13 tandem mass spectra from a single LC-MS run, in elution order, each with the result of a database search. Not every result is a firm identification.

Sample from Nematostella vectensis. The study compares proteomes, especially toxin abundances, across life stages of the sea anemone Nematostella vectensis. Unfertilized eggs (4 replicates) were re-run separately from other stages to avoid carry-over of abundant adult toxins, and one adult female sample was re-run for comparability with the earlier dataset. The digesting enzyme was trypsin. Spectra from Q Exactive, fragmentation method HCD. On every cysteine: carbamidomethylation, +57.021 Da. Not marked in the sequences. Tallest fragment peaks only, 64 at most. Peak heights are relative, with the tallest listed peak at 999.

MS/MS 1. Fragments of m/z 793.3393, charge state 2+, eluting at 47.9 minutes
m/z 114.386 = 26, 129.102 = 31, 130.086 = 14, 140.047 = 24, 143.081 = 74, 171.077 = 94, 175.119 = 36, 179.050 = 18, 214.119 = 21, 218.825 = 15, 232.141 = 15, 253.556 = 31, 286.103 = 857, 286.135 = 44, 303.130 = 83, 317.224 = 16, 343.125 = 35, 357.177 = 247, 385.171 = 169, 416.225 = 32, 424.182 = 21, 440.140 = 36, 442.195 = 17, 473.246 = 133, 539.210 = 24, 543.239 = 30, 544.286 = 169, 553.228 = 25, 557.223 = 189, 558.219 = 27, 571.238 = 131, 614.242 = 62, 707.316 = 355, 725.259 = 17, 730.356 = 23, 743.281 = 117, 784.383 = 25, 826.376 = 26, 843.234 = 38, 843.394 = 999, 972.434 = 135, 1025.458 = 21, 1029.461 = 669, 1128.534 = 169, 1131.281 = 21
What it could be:
  GDP[Oxidation]GDVGEP[Oxidation]GEAGPSGR, very likely
Modified residues: oxidation on P3 and oxidation on P9; From protein: Fibrillar collagen NC1 domain-containing protein (NEMVEDRAFT_v1g205652, A7S288); Order not fixed by the main ion series: G1-D2, G10-E11, P14-S15
Interpreted peaks: 143.08 -> int P[Oxidation]G-CO, 171.08 -> int P[Oxidation]G, 175.12 -> y1, 232.14 -> y2, 286.10 -> b3, 343.13 -> b4, 385.17 -> int P[Oxidation]GDV, 416.23 -> y4, 440.14 -> b5-H2O, 442.20 -> int P[Oxidation]GDVG, 473.25 -> y5, 539.21 -> b6-H2O, 544.29 -> y6, 557.22 -> b6, 571.24 -> int P[Oxidation]GDVGE, 614.24 -> b7, 707.32 -> y15(2+), 730.36 -> y8, 743.28 -> b8, 826.38 -> y9-NH3, 843.39 -> y9, 972.43 -> y10, 1029.46 -> y11, 1128.53 -> y12

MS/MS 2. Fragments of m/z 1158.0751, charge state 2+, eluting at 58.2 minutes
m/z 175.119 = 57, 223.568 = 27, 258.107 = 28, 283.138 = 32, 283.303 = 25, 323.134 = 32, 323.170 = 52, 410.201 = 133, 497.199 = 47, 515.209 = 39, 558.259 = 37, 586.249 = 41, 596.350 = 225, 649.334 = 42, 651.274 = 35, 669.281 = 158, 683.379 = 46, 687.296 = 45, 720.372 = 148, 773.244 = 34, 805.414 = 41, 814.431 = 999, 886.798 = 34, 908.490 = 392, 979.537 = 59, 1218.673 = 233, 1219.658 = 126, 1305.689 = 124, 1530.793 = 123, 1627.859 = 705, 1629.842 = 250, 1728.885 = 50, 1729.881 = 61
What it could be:
  EGEAGAATPPQSPAAAPQSPPVQR at M+1, very likely
Modified residues: none; From protein: Lethal giant larvae homologue 2 domain-containing protein (NEMVEDRAFT_v1g85009, A7RKR7); Order not fixed by the main ion series: E1-A6, P10-Q11, P13-A15, P17-Q18, P20-Q23
Interpreted peaks: 175.12 -> y1, 258.11 -> int GEA, 323.17 -> int PPQ, 410.20 -> int PPQS, 497.20 -> b6-H2O, 515.21 -> b6, 586.25 -> b7, 596.35 -> y5, 669.28 -> b8-H2O, 683.38 -> y6, 687.30 -> b8, 805.41 -> y16-H2O(2+), 814.43 -> y16(2+), 908.49 -> y8, 979.54 -> y9, 1218.67 -> y12, 1305.69 -> y13, 1530.79 -> y15, 1627.86 -> y16, 1728.89 -> y17, 1729.88 -> y17 isotope

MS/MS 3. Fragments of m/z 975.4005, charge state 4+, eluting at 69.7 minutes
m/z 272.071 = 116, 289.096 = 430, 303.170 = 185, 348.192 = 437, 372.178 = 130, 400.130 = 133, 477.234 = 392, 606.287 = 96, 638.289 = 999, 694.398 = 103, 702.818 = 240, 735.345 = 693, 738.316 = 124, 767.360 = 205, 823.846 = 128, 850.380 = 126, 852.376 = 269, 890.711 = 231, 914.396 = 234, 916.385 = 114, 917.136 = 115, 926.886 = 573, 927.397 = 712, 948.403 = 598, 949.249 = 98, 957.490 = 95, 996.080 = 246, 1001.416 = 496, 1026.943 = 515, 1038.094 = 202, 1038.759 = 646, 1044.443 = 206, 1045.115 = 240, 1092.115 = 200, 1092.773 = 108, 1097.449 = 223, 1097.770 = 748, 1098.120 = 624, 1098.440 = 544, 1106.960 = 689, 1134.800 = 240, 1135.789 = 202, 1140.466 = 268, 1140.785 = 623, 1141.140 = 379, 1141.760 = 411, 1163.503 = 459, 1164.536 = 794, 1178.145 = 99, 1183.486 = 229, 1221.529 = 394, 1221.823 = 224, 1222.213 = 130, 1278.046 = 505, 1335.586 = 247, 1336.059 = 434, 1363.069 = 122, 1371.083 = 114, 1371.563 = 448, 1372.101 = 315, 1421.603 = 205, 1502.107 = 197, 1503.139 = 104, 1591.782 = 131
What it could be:
  YALEECQCTADNDLCTVCCKEPGRDDTCTPTR at M+3, very likely
Modified residues: only the fixed ones; From protein: ADAM10 endopeptidase (NEMVEDRAFT_v1g175837, A7SZR7); Order not fixed by the main ion series: Y1-L3, C6-Q7, N12-D13, T16-V17, C18-K20, P22-D25, T27-R32
Interpreted peaks: 289.10 -> int CQ, 348.19 -> b3, 372.18 -> int LEE, 477.23 -> b4, 606.29 -> b5, 638.29 -> y11(2+), 702.82 -> y12(2+), 735.35 -> y6, 738.32 -> y18(3+), 850.38 -> y7, 852.38 -> y21(3+), 890.71 -> y22(3+), 914.40 -> y23(3+), 926.89 -> y15(2+), 1001.42 -> y25(3+), 1026.94 -> y17(2+), 1097.45 -> y27(3+), 1098.44 -> y18-NH3(2+), 1106.96 -> y18(2+), 1140.47 -> y28(3+), 1163.50 -> y19(2+), 1183.49 -> y29(3+), 1278.05 -> y21(2+), 1335.59 -> y22(2+), 1371.08 -> y23(2+), 1421.60 -> y24(2+)

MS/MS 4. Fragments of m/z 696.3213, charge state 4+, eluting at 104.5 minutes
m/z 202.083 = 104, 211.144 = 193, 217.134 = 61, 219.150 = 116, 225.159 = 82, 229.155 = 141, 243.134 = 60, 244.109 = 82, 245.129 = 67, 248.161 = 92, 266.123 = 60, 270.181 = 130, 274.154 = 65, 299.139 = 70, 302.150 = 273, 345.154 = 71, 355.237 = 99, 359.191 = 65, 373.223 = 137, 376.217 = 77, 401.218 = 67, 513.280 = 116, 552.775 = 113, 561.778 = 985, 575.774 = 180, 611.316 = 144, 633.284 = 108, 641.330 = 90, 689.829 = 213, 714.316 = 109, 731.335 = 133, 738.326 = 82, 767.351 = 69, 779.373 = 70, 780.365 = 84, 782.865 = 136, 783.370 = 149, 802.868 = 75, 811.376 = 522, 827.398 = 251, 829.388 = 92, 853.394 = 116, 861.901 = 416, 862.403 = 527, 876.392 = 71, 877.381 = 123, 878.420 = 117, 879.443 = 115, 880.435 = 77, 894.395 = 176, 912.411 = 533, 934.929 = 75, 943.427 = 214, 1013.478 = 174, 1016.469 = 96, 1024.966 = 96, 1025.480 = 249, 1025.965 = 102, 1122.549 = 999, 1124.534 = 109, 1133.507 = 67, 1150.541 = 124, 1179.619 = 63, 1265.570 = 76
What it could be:
  GPFVNSEYYTGWLDHWGEQHQTK at M+3, near certain
Modified residues: none; From protein: Beta-galactosidase (NEMVEDRAFT_v1g167821, A7S8R3); Order not fixed by the main ion series: G1-F3, N5-E7, G17-E18, T22-K23
Interpreted peaks: 202.08 -> int NS, 217.13 -> int PF-CO, 244.11 -> int GW, 245.13 -> int PF, 248.16 -> y2, 266.12 -> int QH, 274.15 -> a3, 302.15 -> b3, 345.15 -> int TGW, 359.19 -> y3-NH3, 373.22 -> a4, 376.22 -> y3, 401.22 -> b4, 513.28 -> y4, 575.77 -> y9(2+), 633.28 -> y10(2+), 641.33 -> y5, 689.83 -> y11(2+), 714.32 -> b7-NH3, 731.34 -> b7, 782.87 -> y12(2+), 783.37 -> y12(2+) isotope, 802.87 -> y13-NH3(2+), 811.38 -> y13(2+), 827.40 -> y7, 853.39 -> y14-NH3(2+), 861.90 -> y14(2+), 862.40 -> y14(2+) isotope, 876.39 -> b8-H2O, 877.38 -> b8-NH3, 894.40 -> b8, 934.93 -> y15-NH3(2+), 943.43 -> y15(2+), 1013.48 -> y8, 1016.47 -> y16-NH3(2+), 1024.97 -> y16(2+), 1133.51 -> y9-NH3, 1150.54 -> y9, 1265.57 -> y10

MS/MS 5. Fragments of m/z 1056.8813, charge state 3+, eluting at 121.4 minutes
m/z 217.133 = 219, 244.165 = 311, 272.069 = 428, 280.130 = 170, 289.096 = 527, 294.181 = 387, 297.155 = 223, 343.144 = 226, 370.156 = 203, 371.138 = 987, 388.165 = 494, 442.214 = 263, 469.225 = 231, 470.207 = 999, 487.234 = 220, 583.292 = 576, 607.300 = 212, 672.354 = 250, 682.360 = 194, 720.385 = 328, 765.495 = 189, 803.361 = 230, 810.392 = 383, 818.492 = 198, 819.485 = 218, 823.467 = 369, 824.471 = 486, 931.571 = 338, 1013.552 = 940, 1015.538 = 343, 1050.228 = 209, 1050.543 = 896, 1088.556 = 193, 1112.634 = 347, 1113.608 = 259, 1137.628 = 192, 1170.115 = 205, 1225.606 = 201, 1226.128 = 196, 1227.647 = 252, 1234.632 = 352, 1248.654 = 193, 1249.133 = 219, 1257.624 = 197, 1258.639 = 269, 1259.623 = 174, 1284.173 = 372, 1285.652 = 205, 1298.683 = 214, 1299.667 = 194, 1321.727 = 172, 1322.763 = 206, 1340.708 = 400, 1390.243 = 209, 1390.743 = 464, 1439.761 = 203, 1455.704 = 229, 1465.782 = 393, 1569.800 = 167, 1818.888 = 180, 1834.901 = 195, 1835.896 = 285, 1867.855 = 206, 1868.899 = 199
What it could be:
  QCVVLVELEDLNGKENVDVPCHVLIKF at M+2, very likely
Modified residues: only the fixed ones; From protein: Adenine phosphoribosyltransferase (NEMVEDRAFT_v1g193324, A7STC7); Order not fixed by the main ion series: Q1-C2, L8-L11, N12-K14, E15-V17, P20-I25, K26-F27
Interpreted peaks: 272.07 -> b2-NH3, 289.10 -> b2, 294.18 -> y2, 370.16 -> b3-H2O, 371.14 -> b3-NH3, 388.17 -> b3, 469.23 -> b4-H2O, 470.21 -> b4-NH3, 487.23 -> b4, 583.29 -> b5-NH3, 607.30 -> int PCHVL, 682.36 -> b6-NH3, 720.39 -> int PCHVLI, 1013.55 -> y8, 1050.23 -> parent-H2O(3+), 1050.54 -> parent-NH3(3+), 1112.63 -> y9, 1170.12 -> y20(2+), 1225.61 -> y21-H2O(2+), 1226.13 -> y21-NH3(2+), 1227.65 -> y10, 1234.63 -> y21(2+), 1284.17 -> y22(2+), 1298.68 -> b11, 1340.71 -> y23(2+), 1390.24 -> y24(2+), 1390.74 -> y24(2+) isotope, 1439.76 -> y25(2+), 1569.80 -> y13

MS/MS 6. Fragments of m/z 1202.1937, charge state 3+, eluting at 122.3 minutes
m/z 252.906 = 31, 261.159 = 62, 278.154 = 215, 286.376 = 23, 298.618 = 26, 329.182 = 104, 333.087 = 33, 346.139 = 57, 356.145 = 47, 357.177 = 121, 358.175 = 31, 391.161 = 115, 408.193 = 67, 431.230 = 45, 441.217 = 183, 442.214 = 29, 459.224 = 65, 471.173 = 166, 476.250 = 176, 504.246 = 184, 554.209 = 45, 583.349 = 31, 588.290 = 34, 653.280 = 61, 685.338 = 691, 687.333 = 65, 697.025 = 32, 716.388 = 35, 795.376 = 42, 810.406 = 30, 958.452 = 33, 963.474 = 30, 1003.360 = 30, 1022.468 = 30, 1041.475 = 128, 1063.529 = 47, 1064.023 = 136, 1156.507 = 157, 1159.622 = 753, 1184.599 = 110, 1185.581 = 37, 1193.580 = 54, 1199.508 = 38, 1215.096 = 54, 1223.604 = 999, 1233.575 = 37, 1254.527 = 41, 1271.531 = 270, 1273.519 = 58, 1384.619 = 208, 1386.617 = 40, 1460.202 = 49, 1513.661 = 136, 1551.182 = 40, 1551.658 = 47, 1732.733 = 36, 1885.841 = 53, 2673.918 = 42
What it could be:
  AGDLFPEEDTVGCDVNGNSLEIDDNNQPFYMK at M+1, likely
  AGDLFPEEDTVGCDVNGN[Deamidated]SLEIDDNNQPFYMK, long shot
  AGDLFPEEDTVGCDVN[Deamidated]GNSLEIDDNNQPFYMK, long shot
From protein: MACPF domain-containing protein (NEMVEDRAFT_v1g196264, A7RF42)
Interpreted peaks for the leading candidate: 278.15 -> y2, 329.18 -> a4, 333.09 -> int GCD, 356.15 -> int PEE, 357.18 -> b4, 408.19 -> int PFY, 441.22 -> y3, 471.17 -> int PEED, 476.25 -> a5, 504.25 -> b5, 588.29 -> y4, 685.34 -> y5, 1041.48 -> y8, 1156.51 -> y9, 1271.53 -> y10, 1384.62 -> y11, 1513.66 -> y12

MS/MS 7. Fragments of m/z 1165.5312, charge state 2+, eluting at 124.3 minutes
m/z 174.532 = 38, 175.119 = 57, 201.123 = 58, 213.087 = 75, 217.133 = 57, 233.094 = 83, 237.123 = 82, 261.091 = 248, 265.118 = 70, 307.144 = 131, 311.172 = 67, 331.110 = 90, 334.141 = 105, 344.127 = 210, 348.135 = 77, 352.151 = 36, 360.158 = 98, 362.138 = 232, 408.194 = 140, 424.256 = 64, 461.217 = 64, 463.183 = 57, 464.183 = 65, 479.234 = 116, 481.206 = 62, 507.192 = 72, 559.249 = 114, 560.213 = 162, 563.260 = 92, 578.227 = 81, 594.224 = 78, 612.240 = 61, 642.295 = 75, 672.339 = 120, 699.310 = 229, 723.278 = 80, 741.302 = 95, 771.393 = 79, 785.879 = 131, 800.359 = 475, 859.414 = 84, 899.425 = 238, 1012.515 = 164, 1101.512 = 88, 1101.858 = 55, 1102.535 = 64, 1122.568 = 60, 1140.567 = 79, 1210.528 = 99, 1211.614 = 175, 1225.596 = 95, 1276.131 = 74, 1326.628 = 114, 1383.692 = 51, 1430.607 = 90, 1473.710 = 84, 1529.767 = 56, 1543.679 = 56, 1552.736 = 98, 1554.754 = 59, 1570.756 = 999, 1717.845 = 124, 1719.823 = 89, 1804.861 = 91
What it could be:
  METYSFPFDAQLVTGYATCK at M+1, near certain
Modified residues: only the fixed ones; From protein: Uncharacterized protein (NEMVEDRAFT_v1g211581, A7SFR8); Order not fixed by the main ion series: M1-E2, C19-K20
Interpreted peaks: 201.12 -> int VT, 233.09 -> a2, 237.12 -> int TY-CO, 261.09 -> b2, 265.12 -> int TY, 307.14 -> y2, 334.14 -> a3, 344.13 -> b3-H2O, 352.15 -> int TYS, 360.16 -> int PFD, 362.14 -> b3, 408.19 -> y3, 461.22 -> y4-H2O, 479.23 -> y4, 507.19 -> b4-H2O, 559.25 -> int PFDAQ, 594.22 -> b5-H2O, 612.24 -> b5, 642.30 -> y5, 672.34 -> int PFDAQL, 699.31 -> y6, 741.30 -> b6-H2O, 785.88 -> y14(2+), 800.36 -> y7, 859.41 -> y15(2+), 899.43 -> y8, 1012.52 -> y9, 1122.57 -> y10-H2O, 1140.57 -> y10, 1211.61 -> y11, 1326.63 -> y12, 1430.61 -> b12, 1473.71 -> y13, 1552.74 -> y14-H2O, 1570.76 -> y14, 1717.85 -> y15, 1804.86 -> y16

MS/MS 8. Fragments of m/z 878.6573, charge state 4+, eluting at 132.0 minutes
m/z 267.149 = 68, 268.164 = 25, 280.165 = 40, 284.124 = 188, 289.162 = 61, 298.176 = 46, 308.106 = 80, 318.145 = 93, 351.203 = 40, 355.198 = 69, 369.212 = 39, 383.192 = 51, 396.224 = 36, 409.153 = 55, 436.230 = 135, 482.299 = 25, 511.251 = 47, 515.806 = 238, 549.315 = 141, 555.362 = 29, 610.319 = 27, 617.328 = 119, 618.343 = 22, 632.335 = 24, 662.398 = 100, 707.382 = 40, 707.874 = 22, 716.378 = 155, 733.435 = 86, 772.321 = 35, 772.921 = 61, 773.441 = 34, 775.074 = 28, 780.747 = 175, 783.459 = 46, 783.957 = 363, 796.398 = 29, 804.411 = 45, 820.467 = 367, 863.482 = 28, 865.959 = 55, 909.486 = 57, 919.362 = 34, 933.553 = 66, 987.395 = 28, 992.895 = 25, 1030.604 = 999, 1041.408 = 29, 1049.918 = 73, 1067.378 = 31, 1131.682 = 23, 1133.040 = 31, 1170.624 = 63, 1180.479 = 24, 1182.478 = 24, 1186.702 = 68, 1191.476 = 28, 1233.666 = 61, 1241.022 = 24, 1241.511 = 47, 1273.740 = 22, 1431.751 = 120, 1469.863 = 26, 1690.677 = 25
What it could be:
  FCTPSANCEIMDKDWENPEGVPISAILFGGR at M+1, near certain
Modified residues: only the fixed ones; From protein: phosphoenolpyruvate carboxykinase (GTP) (NEMVEDRAFT_v1g103590, A7S418); Order not fixed by the main ion series: F1-C2, P4-I10, M11-E16, P18-E19, G29-R31
Interpreted peaks: 280.17 -> int PIS-H2O, 284.12 -> int PEG, 289.16 -> y3, 298.18 -> int PIS, 308.11 -> b2, 369.21 -> int PISA, 383.19 -> int PEGV, 409.15 -> b3, 436.23 -> y4, 482.30 -> int PISAI, 515.81 -> y10(2+), 549.32 -> y5, 662.40 -> y6, 733.44 -> y7, 820.47 -> y8, 919.36 -> b15-H2O(2+), 933.55 -> y9, 992.90 -> b16(2+), 1030.60 -> y10, 1041.41 -> b17-NH3(2+), 1049.92 -> b17(2+), 1180.48 -> b10, 1182.48 -> b20-H2O(2+), 1186.70 -> y12, 1191.48 -> b20(2+), 1241.02 -> b21(2+)

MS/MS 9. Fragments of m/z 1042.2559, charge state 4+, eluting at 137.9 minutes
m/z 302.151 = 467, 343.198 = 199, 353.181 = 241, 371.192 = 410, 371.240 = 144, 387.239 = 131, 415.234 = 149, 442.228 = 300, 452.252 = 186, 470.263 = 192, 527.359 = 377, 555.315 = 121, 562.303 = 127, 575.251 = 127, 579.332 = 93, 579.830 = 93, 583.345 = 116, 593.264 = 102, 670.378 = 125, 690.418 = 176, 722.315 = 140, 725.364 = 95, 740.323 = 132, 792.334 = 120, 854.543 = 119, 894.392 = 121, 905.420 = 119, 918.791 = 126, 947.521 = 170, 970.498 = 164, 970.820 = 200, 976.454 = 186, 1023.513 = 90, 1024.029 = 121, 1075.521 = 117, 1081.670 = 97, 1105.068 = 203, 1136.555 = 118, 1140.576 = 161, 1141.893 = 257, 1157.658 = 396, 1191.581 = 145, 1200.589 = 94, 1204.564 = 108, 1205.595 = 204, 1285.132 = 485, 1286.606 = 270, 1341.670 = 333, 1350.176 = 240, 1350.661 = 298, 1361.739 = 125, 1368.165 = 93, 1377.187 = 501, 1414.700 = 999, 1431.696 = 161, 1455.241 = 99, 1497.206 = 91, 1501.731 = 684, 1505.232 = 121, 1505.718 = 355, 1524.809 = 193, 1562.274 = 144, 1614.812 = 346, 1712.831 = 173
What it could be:
  FTAESGFPGFIFYGDESLGDHNHIYGFPIQEYPGLLK at M+3, likely
  FTAESGFPGFIFYGDESLGDHN[Deamidated]HIYGFPIQEYPGLLK at M+2, long shot
From protein: FAD dependent oxidoreductase domain-containing protein (NEMVEDRAFT_v1g163554, A7RWL6)
Interpreted peaks for the leading candidate: 302.15 -> b3-H2O, 353.18 -> int IQE-H2O, 371.19 -> int IQE, 415.23 -> int PGFI, 527.36 -> y5, 562.30 -> int PGFIF, 575.25 -> b6-H2O, 579.33 -> y10(2+), 579.83 -> y10(2+) isotope, 593.26 -> b6, 690.42 -> y6, 722.32 -> b7-H2O, 725.36 -> int PGFIFY, 740.32 -> b7, 894.39 -> b9, 947.52 -> y8, 1136.56 -> b11-H2O, 1141.89 -> y30(3+), 1157.66 -> y10, 1341.67 -> y24-NH3(2+), 1350.18 -> y24(2+), 1361.74 -> y12, 1431.70 -> y25(2+), 1505.23 -> y26(2+), 1524.81 -> y13

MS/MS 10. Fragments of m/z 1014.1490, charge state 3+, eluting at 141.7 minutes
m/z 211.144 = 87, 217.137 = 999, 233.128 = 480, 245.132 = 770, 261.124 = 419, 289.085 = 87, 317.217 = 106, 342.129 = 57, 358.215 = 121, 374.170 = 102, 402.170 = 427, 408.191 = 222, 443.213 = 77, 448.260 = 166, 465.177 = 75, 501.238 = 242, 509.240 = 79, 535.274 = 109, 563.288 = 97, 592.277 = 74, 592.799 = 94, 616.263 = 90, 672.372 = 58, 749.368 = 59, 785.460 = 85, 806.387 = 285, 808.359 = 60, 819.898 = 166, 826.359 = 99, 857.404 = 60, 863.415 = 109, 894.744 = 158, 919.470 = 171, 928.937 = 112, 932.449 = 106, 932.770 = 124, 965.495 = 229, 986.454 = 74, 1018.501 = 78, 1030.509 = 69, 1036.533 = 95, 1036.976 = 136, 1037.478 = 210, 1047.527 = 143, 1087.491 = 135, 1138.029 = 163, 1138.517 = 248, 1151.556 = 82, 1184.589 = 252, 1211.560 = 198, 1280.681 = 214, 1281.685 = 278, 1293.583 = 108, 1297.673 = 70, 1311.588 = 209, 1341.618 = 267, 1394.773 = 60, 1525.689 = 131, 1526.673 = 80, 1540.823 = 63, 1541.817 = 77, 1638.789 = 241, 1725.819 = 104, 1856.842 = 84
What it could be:
  MILPYFTTTDMSPDEIHQLGWDMLGK at M+1, near certain
Modified residues: none; From protein: Uncharacterized protein (NEMVEDRAFT_v1g205769, A7S2H1); Order not fixed by the main ion series: M1-I2, P4-Y5, P13-E15, L24-K26
Interpreted peaks: 211.14 -> int LP, 217.14 -> a2, 233.13 -> int PY-CO, 245.13 -> b2, 261.12 -> int PY, 317.22 -> y3, 342.13 -> int PDE, 358.22 -> b3, 408.19 -> int PYF, 448.26 -> y4, 509.24 -> int PYFT, 563.29 -> y5, 592.28 -> int PDEIH, 592.80 -> y10(2+), 749.37 -> y6, 806.39 -> y7, 819.90 -> y14(2+), 863.42 -> y15(2+), 894.74 -> y23(3+), 919.47 -> y8, 928.94 -> y16(2+), 986.45 -> y17(2+), 1030.51 -> y9-NH3, 1036.98 -> y18(2+), 1037.48 -> y18(2+) isotope, 1047.53 -> y9, 1087.49 -> y19(2+), 1138.03 -> y20(2+), 1184.59 -> y10, 1211.56 -> y21(2+), 1297.67 -> y11, 1341.62 -> y23(2+), 1638.79 -> y14, 1725.82 -> y15, 1856.84 -> y16

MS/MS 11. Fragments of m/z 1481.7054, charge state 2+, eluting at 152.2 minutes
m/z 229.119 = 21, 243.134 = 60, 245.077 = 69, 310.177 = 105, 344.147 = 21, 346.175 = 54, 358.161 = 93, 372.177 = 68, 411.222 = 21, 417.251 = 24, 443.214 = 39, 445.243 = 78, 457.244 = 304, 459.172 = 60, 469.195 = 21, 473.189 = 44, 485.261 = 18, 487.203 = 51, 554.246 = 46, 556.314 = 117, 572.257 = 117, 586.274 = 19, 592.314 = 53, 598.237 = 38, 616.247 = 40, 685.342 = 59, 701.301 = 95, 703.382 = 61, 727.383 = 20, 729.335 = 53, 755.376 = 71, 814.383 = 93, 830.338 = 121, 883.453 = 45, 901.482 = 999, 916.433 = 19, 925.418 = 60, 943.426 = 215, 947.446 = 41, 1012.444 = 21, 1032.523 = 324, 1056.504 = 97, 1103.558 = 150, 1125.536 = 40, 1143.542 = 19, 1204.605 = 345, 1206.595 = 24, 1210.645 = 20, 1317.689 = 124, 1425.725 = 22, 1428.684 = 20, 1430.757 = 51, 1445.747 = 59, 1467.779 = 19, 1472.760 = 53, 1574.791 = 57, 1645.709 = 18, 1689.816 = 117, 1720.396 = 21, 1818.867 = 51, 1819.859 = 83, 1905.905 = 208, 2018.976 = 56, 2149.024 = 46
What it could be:
  IDVDELEELSEDEQITAMPTFVFYK at M+1, near certain
Modified residues: none; From protein: Thioredoxin domain-containing protein (NEMVEDRAFT_v1g162401, A7RT76); Order not fixed by the main ion series: I1-D2, V3-D4, P19-T20, Y24-K25
Interpreted peaks: 229.12 -> b2, 243.13 -> int EL, 245.08 -> int DE, 310.18 -> y2, 344.15 -> int VDE, 346.18 -> int PTF, 358.16 -> int DEL, 372.18 -> int ELE, 443.21 -> b4, 445.24 -> int PTFV, 457.24 -> y3, 459.17 -> int DVDE, 485.26 -> int LEEL, 487.20 -> int DELE, 554.25 -> b5-H2O, 556.31 -> y4, 572.26 -> b5, 592.31 -> int PTFVF, 685.34 -> b6, 703.38 -> y5, 755.38 -> int PTFVFY, 814.38 -> b7, 901.48 -> y7, 925.42 -> b8-H2O, 943.43 -> b8, 1032.52 -> y8, 1056.50 -> b9, 1103.56 -> y9, 1125.54 -> b10-H2O, 1143.54 -> b10, 1204.61 -> y10, 1317.69 -> y11, 1445.75 -> y12, 1574.79 -> y13, 1689.82 -> y14, 1818.87 -> y15, 1819.86 -> y15 isotope, 1905.91 -> y16, 2018.98 -> y17

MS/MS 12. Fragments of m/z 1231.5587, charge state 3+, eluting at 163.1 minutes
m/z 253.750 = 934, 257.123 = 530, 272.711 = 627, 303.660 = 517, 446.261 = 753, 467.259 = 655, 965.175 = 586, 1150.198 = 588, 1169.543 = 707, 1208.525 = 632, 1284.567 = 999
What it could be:
  QQPIPDSEQQQLVEEWNEDLDGMECFVLEGK at M+2, toss-up
Interpreted peaks: 257.12 -> b2, 446.26 -> y4, 467.26 -> b4, 1169.54 -> y10, 1284.57 -> y11

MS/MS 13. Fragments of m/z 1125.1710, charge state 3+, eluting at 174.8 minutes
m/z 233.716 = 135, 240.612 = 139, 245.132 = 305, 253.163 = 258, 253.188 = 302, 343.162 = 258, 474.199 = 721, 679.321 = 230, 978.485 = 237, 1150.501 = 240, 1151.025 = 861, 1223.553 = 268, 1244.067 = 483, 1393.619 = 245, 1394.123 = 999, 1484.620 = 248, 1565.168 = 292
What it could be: unidentified